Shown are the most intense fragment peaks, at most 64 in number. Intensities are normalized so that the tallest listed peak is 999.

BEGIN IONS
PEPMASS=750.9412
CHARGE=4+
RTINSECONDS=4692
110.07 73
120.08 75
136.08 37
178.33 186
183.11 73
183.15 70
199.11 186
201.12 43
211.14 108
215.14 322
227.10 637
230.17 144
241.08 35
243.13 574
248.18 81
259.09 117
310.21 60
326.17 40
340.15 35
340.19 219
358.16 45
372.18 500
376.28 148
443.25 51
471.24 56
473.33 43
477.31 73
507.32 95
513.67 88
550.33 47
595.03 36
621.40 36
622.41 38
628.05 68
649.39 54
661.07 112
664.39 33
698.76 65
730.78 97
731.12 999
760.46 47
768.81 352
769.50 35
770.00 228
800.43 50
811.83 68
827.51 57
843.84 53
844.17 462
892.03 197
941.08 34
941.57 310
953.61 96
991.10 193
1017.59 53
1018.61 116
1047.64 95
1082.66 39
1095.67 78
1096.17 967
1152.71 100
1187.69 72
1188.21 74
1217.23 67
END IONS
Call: IEEVPELPLVVEDK[+229.1629]VEGYK[+229.1629]K[+229.1629]
Confidence: 0.99
PTMs: a TMT 6/10/11-plex tag on K14, a TMT 6/10/11-plex tag on K19 and a TMT 6/10/11-plex tag on K20
Monoisotopic mass: 2999.7403 Da
Precursor error: -1.5 ppm
Bonds covered: 15 of 19
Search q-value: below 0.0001
Protein match: Large ribosomal subunit protein uL4 (RPL4, P36578)
Location: 144-163
Protein's organism: Homo sapiens
Annotated peaks:
376.28 y1
953.61 y4
477.31 y4^2+
1082.66 y5
770.00 y7^2+
513.67 y7^3+
827.51 y8^2+
892.03 y9^2+
595.03 y9^3+
941.57 y10^2+
628.05 y10^3+
991.10 y11^2+
661.07 y11^3+
1047.64 y12^2+
698.76 y12^3+
1096.17 y13^2+
731.12 y13^3+
1152.71 y14^2+
768.81 y14^3+
1217.23 y15^2+
811.83 y15^3+
844.17 y16^3+
243.13 b2
372.18 b3
471.24 b4
215.14 a2
443.25 a4
183.15 internal LP-CO
199.11 internal PE-CO
211.14 internal LP
227.10 internal PE
241.08 internal EE-H2O
259.09 internal EE
310.21 internal PLV
326.17 internal EVP
340.19 internal PEL
358.16 internal EEV
550.33 internal PELPL
649.39 internal PELPLV
136.08 Imm-Y
230.17 cleaved tag

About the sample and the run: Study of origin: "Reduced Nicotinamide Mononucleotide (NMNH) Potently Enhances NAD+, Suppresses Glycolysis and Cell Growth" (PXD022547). The sample material stems from Homo sapiens. Digested with trypsin. The peptide ions were fragmented by HCD; the mass spectrometer was Orbitrap Fusion Lumos.